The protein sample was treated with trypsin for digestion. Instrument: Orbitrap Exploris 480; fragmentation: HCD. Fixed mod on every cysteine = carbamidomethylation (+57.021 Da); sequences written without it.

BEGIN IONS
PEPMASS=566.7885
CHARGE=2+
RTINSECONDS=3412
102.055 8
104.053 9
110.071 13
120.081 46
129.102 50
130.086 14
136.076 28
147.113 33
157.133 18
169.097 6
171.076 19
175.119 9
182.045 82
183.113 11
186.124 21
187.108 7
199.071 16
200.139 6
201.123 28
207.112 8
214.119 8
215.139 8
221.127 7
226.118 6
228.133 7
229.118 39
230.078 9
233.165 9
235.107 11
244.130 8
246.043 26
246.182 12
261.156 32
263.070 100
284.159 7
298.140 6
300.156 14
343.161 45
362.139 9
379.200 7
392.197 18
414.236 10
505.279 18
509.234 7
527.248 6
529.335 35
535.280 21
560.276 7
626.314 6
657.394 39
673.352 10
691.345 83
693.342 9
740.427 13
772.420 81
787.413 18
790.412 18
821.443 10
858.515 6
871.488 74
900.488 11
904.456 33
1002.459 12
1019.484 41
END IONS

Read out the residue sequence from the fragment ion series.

Precursor record: m/z 566.7885 | charge 2+ | neutral mass 1131.562 Da.

We read the y series from the C-terminus, starting from water plus a proton (19.018):
y1 147.113: +128.095 = K
y2 261.156: +114.043 = N
y3 392.197: +131.041 = M
y4 505.279: +113.082 = L/I
y ion 691.345: +186.066 = a gap consistent with W, or A + D, or E + G
y ion 790.412: +99.067 = V
y ion 904.456: +114.044 = N
y ion 1019.484: +115.028 = D
From the last y ion up to MH+: 113.09 = L/I

From a start of one proton (1.007), the b ions read from the N-terminal end:
b2 229.118: +228.111 = a gap consistent with D + L/I, or E + V, or M + P
b3 343.161: +114.043 = N

The steps fix LDNV[gap 186.066]LMNK, where a mass stands for residues that they leave open. L stands for leucine or isoleucine, which have the same mass.

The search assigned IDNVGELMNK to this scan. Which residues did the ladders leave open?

GE accounts for the 186.066 gap (calc. 186.064).
The whole peptide comes to 1131.559 Da, against 1131.562 measured.

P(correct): 0.99
Peak labels: imm E (102.055); imm M (104.053); y1-18 (129.102); y1-17 (130.086); y1 (147.113); a2 (201.123); b2 (229.118); y2-17 (244.130); y2 (261.156); GEL internal (300.156); b3 (343.161); y3 (392.197); y4 (505.279); y6 (691.345); y7 (790.412); y8 (904.456); y9-17 (1002.459); y9 (1019.484)
Likely co-fragmented peptide: DM(ox)VDGAPSVVK, charge 2, m/z 567.28; its peaks: y2 (246.182); b2 (263.070); b3 (362.139); y5 (529.335); y7 (657.394); y8 (772.420); y9 (871.488)